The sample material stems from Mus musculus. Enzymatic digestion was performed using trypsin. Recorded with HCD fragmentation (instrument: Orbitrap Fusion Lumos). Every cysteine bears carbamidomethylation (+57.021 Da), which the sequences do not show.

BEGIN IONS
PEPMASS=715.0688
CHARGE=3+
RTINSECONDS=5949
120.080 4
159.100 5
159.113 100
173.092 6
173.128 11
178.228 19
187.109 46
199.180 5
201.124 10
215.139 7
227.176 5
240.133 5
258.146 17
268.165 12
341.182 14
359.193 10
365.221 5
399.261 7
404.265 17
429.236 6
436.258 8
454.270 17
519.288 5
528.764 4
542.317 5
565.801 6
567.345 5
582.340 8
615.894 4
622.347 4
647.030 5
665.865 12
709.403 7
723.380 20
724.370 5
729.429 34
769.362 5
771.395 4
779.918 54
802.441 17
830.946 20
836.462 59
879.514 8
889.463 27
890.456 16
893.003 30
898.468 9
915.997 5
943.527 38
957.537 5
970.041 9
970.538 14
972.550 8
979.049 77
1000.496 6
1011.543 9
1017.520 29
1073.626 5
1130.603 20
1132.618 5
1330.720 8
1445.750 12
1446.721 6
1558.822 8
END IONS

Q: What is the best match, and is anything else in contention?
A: SVATLILDSLLQCPIDTRK [confident]

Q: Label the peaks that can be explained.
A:
* 159.11 = a(2)
* 979.05 = y(17)++
* 836.46 = y(14)++
* 779.92 = y(13)++
* 187.11 = b(2)
* 943.53 = y(16)++
* 729.43 = y(6)
* 893.00 = y(15)++
* 1017.52 = y(8)
* 889.46 = y(7)
* 723.38 = y(12)++
* 1130.60 = y(9)
* 258.15 = b(3)
* 404.27 = y(3)
* 454.27 = b(5)-H2O
* 970.54 = y(17)-NH3++
* 341.18 = b(4)-H2O
* 665.87 = y(11)++
* 1445.75 = y(12)
* 173.13 = internal SL-CO
* 359.19 = b(4)
* 201.12 = internal SL
* 970.04 = y(17)-H2O++
* 1558.82 = y(13)
* 1330.72 = y(11)
* 399.26 = internal ATLI
* 215.14 = internal TL
* 173.09 = internal AT
* 1000.50 = y(8)-NH3
* 565.80 = y(9)++
* 429.24 = internal ILDS
* 519.29 = y(4)
* 227.18 = internal LI
* 199.18 = internal LI-CO
* 365.22 = y(6)++
* 240.13 = b(3)-H2O
* 622.35 = y(10)++

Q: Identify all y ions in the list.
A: y3, y4, y6, y7, y8, y9, y10, y11, y12, y13, y14, y15, y16 and y17.

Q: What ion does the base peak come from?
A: The peak at m/z 159.113 is the ion a(2), which here means the first 2 residues (SV), charge 1+, minus CO.